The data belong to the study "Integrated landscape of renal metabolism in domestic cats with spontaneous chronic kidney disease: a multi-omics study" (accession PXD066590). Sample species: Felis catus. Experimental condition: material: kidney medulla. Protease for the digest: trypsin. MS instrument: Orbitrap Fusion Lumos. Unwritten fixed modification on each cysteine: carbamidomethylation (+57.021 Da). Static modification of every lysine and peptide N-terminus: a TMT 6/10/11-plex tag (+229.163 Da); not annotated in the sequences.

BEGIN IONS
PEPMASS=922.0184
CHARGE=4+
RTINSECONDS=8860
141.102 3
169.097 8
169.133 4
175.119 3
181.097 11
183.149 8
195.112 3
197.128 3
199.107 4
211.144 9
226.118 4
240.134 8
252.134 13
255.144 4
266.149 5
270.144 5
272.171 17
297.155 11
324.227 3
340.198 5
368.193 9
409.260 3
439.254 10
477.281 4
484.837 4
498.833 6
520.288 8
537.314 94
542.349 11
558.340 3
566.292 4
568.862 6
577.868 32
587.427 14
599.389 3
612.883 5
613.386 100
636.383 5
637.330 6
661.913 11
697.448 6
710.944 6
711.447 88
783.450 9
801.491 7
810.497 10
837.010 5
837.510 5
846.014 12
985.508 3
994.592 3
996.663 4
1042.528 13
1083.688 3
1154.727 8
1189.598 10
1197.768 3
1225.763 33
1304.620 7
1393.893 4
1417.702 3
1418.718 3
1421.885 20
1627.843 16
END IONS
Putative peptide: KPAAGLSAAPVPTAPAAGAPLLDFGSDFVPPAPR - very strong
Monoisotopic mass: 3684.0445 Da; Matched intensity: 93%; From protein: Reticulon (RTN4, A0ABI7VS56); Location: 59-92; Precursor neutral mass: 3684.044 Da; Residues whose order the peaks leave open: P2-L6, P12-T13, P15-A19, P20-L21, S26-D27, P30-A32
Marked peaks:
141.102 int PA-CO
169.097 int PA
169.133 int PV-CO
175.119 y1
181.097 int PT-H2O
183.149 int PL-CO
195.112 int PP
197.128 int PV
199.107 int PT
211.144 int PL
226.118 int GAP
240.134 int PAA
252.134 int PTA-H2O
255.144 y2-NH3
266.149 int PPA
270.144 int PTA
272.171 y2
297.155 int PAAG
324.227 int PLL
368.193 int PAAGA
439.254 int PLLD
498.833 b6^2
520.288 y5-NH3
537.314 y5
542.349 b7^2
568.862 b8-H2O^2
577.868 b8^2
587.427 b1
613.386 b9^2
636.383 y6
661.913 b10^2
711.447 b11^2
783.450 y7
801.491 b13-H2O^2
810.497 b13^2
837.010 b14-H2O^2
837.510 b14-H2O^2 isotope
846.014 b14^2
985.508 y9
996.663 b6
1042.528 y10
1083.688 b7
1154.727 b8
1189.598 y11
1197.768 a9
1225.763 b9
1304.620 y12
1393.893 a11
1417.702 y13
1421.885 b11
1627.843 y15